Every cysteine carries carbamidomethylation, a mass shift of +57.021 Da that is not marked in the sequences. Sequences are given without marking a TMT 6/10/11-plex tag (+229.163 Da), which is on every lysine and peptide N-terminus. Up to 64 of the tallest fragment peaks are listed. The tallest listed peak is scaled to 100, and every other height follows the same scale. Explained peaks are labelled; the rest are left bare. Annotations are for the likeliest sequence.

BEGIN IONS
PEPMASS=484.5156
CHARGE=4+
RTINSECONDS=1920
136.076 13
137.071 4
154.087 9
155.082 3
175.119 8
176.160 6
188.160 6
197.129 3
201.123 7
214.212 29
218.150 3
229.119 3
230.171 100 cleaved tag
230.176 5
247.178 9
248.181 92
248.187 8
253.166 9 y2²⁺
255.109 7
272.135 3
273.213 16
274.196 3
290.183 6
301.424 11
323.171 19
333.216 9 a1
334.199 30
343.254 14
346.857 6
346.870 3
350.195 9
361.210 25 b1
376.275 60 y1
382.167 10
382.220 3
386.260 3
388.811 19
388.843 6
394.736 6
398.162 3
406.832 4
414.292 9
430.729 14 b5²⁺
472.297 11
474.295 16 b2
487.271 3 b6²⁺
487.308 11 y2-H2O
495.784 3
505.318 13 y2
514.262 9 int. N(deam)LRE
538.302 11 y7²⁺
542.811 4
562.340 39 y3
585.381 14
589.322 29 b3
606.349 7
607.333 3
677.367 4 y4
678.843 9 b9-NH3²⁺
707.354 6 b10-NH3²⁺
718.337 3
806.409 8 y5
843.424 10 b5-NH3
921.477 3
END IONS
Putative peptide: MIDRN(deam)LREDGEK (prob. 75%); alternatively MIDR(cit)NLREDGEK (prob. 20%)
Localization is not certain.

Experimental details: The sample was taken from Mus musculus. Peptides were produced with trypsin as the protease. For these measurements the instrument was Q Exactive HF and fragmentation was done by HCD.